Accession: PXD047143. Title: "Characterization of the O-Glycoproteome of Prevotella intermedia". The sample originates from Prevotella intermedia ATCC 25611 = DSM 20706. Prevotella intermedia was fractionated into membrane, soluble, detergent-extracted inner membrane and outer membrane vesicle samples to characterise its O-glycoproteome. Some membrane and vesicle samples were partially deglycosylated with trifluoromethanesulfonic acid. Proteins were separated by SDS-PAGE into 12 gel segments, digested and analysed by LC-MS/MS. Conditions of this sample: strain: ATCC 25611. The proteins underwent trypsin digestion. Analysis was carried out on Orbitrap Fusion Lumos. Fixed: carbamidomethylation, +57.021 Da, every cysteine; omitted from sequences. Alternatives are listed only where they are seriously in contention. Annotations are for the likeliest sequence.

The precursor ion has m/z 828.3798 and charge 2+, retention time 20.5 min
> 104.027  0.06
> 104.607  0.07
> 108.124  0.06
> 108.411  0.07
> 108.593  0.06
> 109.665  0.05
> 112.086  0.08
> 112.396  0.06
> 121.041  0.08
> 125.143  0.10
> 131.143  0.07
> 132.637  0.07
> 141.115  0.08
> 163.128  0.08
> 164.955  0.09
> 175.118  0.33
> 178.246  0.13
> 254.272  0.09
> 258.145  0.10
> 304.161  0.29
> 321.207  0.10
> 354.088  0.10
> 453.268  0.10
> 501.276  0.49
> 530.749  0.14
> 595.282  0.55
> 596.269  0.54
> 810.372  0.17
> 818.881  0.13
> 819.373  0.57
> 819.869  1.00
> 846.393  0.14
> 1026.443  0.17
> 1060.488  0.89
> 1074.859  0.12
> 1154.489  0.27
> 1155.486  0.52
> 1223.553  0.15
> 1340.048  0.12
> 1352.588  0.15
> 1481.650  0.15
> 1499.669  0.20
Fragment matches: R-NH3 immonium (112.086) | y1 (175.118) | y2 (304.161) | b4 (501.276) | b9(2+) (530.749) | y4 (596.269) | y6 (810.372) | precursor-H2O(2+) (819.373) | precursor-NH3(2+) (819.869) | b7 (846.393) | y8 (1026.443) | b9 (1060.488) | y9 (1155.486) | b10 (1223.553) | b11 (1352.588) | b12 (1481.650) | y12 (1499.669)
Proposed peptide: RKTDESEVDYQ(deam)ER [secure, 99%]
Mods: deamidation on Q11
Monoisotopic mass: 1654.7435 Da
Matched intensity: 68%
Bond coverage: 8 of 12
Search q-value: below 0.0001